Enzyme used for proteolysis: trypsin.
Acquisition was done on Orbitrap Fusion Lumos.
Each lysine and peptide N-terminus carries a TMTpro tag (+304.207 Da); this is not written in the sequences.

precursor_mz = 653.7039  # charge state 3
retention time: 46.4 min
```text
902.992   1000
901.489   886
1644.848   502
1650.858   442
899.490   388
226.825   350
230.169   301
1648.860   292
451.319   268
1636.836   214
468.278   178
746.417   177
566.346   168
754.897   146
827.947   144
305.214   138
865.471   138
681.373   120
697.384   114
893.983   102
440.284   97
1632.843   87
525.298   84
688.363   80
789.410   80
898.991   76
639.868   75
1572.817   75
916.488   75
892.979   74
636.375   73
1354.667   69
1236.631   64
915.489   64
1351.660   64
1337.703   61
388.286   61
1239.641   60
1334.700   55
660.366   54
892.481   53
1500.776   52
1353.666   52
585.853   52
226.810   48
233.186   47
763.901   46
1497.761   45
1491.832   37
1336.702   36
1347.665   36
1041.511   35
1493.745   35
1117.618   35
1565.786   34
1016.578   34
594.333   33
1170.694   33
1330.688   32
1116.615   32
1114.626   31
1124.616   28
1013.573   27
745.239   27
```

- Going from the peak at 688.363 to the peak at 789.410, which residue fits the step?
  Peak-to-peak difference 101.047; matches threonine (T), residue mass 101.048.

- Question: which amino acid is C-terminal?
  K, that is, lysine.

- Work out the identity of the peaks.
  451.319 -> y(1), 566.346 -> y(2), 681.373 -> y(3), 1170.694 -> y(5), 585.853 -> y(5)++, 636.375 -> y(6)++, 1491.832 -> y(8), 746.417 -> y(8)++, 468.278 -> b(1), 525.298 -> b(2), 688.363 -> b(3), 789.410 -> b(4), 639.868 -> b(6)++, 697.384 -> b(7)++, 754.897 -> b(8)++, 440.284 -> a(1), 660.366 -> a(3), 305.214 -> cleaved tag

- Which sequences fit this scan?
  YGYTGKDDK, firm

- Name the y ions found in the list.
  y1, y2, y3, y5, y6 and y8.

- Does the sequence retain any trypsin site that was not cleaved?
  The enzyme failed to cut after K6, giving a count of 1.

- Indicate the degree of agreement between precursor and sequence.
  Theory gives m/z 653.7050; the error is then -1.6 ppm.